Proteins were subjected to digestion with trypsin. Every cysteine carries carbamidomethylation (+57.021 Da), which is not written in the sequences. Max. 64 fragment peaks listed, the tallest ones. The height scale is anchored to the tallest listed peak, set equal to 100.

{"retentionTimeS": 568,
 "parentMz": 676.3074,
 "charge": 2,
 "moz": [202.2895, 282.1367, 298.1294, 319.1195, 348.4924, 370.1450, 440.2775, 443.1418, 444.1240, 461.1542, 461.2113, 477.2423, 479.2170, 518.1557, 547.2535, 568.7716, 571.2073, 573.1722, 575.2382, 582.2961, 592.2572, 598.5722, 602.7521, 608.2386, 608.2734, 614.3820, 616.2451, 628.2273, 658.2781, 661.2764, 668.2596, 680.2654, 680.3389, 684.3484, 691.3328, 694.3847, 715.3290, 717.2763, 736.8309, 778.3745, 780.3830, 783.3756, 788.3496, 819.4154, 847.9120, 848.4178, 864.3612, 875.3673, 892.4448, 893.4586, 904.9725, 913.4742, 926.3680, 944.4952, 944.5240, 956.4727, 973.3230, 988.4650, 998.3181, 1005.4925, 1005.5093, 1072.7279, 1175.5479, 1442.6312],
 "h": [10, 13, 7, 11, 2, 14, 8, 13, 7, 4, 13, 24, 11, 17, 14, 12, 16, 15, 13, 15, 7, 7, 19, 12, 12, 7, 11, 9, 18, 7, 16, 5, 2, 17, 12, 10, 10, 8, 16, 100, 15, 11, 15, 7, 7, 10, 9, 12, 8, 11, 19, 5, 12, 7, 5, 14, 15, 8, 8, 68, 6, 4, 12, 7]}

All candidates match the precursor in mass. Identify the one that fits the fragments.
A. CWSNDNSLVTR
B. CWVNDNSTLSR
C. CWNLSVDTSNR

Candidate C. Number of matched b and y ions: 1 for A, 1 for B and 8 for C.

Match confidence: very high
Assigned peaks: y4 (477.24); y5 +D (592.26); y6 +V (691.33); y7 +S (778.37); y9 +NL (1005.49); b3 +CWN (461.15); b5 +LS (661.28); b7 +VD (875.37); y5-NH3 (575.24); y9-NH3 (988.47); b3-H2O (443.14); a2 (319.12)